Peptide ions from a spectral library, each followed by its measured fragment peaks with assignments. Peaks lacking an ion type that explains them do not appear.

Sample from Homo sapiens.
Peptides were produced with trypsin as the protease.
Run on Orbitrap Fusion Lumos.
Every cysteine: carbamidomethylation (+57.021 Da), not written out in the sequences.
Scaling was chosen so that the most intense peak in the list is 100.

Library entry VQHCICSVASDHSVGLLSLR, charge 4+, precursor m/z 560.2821
110.071 22 imm(H)
133.043 31 imm(C(cam))
365.195 14 b3+
375.235 28 y3+
488.319 26 y4+
491.297 23 y9++
525.223 18 b4+
601.402 17 y5+
618.838 36 y12-H2O++
627.843 100 y12++
638.308 25 b5+
658.428 37 y6+
677.378 24 y13++
720.896 40 y14++
792.407 16 y15-NH3++
819.361 16 b15++
844.528 43 y8+
Assignment confidence: 99%